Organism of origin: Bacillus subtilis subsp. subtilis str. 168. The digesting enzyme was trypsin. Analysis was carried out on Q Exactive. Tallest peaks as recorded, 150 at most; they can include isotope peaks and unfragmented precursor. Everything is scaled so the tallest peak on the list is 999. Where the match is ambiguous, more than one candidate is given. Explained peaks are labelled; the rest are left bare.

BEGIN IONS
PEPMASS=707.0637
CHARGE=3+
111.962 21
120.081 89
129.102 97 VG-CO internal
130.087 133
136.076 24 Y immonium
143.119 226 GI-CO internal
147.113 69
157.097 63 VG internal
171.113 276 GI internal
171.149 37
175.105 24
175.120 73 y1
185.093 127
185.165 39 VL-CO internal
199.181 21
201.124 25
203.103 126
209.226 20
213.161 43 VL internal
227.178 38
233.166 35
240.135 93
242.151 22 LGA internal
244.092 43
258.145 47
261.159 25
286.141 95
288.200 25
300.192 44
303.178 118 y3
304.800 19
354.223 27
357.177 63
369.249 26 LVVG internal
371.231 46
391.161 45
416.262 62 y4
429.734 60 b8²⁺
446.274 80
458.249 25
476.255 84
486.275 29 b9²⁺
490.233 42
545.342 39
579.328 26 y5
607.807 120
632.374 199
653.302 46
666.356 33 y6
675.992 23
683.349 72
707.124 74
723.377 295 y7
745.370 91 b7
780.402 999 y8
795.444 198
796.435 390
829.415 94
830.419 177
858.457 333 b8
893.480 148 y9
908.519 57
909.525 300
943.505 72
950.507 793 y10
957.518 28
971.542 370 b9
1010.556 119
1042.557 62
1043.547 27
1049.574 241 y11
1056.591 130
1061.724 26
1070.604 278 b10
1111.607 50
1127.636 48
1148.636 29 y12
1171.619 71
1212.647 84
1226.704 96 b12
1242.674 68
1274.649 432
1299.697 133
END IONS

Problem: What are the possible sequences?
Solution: IKSDSDVLLVVGIGGSYLGAR 99%